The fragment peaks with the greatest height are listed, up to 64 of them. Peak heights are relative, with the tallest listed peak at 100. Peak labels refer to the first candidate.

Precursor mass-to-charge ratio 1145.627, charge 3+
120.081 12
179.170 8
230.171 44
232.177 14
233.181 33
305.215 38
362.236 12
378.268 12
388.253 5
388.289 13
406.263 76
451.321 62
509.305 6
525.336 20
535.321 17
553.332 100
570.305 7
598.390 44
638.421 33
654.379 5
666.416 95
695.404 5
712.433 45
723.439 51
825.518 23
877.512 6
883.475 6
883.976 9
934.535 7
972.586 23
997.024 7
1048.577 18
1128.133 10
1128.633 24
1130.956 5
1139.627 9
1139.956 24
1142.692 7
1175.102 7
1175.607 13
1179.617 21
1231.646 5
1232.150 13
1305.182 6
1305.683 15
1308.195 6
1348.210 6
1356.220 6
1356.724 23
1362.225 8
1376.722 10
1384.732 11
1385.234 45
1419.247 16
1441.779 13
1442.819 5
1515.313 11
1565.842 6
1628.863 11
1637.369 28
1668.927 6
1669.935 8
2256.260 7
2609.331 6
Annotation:
- imm F, 120.08
- whole tag, 305.22
- a1, 378.27
- b1, 406.26
- y1, 451.32
- a2, 525.34
- b2-H2O, 535.32
- b2, 553.33
- y2, 598.39
- a3, 638.42
- b3, 666.42
- y3-NH3, 695.40
- y3, 712.43
- b4, 723.44
- y4, 825.52
- b6, 877.51
- b14++, 883.48
- b14++ isotope, 883.98
- b7, 934.54
- y5, 972.59
- b8, 1048.58
- y17++, 1128.13
- y17++ isotope, 1128.63
- prec-NH3+++, 1139.63
- prec-NH3+++ isotope, 1139.96
- y7, 1142.69
- b20++, 1175.10
- b20++ isotope, 1175.61
- b9, 1179.62
- b21++, 1231.65
- b21++ isotope, 1232.15
- b22++, 1305.18
- b22++ isotope, 1305.68
- y22++, 1356.22
- y22++ isotope, 1356.72
- y23++, 1384.73
- y23++ isotope, 1385.23
- y12, 1668.93
- y12 isotope, 1669.94
Interpretation: [TMTpro]-TFIGPGGNMPGYLRPETAQGIFLNFK[TMTpro] selected as M+1 (prob. 75%) / [TMTpro]-TFIGPGGNMPGYLRPETAQ[Deamidated]GIFLNFK[TMTpro] (prob. 5%) / something unlisted (prob. 20%)
Organism: Homo sapiens; Precursor neutral mass: 3433.859 Da (M+1 peak)

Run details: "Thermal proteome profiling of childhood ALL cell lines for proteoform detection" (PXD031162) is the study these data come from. The sample comes from Homo sapiens. Thermal proteome profiling of 20 childhood B cell precursor acute lymphoblastic leukemia cell lines was used to detect functional proteoform groups from peptide melting curves and to link proteoform thermal stability to drug sensitivity. Each TMTpro 16-plex set combines eight heating temperatures (41–63 °C) of two cell lines and was deeply fractionated by HiRIEF before LC-MS/MS. Cleaved with trypsin. MS instrument: Q Exactive HF | fragmentation: HCD.